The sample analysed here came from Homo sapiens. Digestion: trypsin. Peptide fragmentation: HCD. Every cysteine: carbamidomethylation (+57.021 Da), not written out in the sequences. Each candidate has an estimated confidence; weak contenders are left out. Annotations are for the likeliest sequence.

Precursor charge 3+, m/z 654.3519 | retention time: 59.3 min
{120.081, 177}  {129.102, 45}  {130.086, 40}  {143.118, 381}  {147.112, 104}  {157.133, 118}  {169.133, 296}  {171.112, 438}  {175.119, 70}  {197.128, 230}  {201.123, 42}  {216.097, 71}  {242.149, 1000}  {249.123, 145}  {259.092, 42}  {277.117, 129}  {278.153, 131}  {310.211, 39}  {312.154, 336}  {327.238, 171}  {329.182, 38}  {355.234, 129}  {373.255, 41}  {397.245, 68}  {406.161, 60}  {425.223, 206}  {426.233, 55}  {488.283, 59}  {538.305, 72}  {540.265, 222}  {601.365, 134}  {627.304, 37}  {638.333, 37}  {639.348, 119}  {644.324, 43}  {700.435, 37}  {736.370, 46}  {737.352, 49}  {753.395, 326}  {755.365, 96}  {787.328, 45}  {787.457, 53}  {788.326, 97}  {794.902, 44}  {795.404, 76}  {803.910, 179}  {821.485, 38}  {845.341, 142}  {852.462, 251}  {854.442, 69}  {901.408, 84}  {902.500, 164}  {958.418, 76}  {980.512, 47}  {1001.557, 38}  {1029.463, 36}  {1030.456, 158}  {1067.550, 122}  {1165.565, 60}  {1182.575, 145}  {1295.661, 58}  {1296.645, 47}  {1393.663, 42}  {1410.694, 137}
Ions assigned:
- 120.08: imm F
- 129.10: y1-H2O
- 130.09: y1-NH3
- 143.12: a2
- 147.11: y1
- 169.13: PV-CO internal
- 171.11: b2
- 197.13: PV internal
- 216.10: SQ internal
- 242.15: b3
- 278.15: y2
- 310.21: IPV internal
- 312.15: PVD internal
- 327.24: a4
- 329.18: NTL internal
- 355.23: b4
- 425.22: y3
- 538.31: y4
- 540.27: PVDLD internal
- 639.35: y5
- 736.37: y6-NH3
- 753.40: y6
- 794.90: y14-H2O++
- 795.40: y14-H2O++ isotope
- 803.91: y14++
- 852.46: y7
- 980.51: y8
- 1067.55: y9
- 1182.58: y10
- 1295.66: y11
- 1393.66: y12-NH3
- 1410.69: y12
Call: GIAIPVDLDSQVNTLFMK
P(correct): 0.99
Modifications: none | Molecular formula: C88H145N21O27S | Monoisotopic mass: 1960.0339 Da | Error: -0.0 ppm | Bonds covered: 15 of 17 | Observed mass: 1960.034 Da | Residues the ladder does not order: G1-I2, P5-V6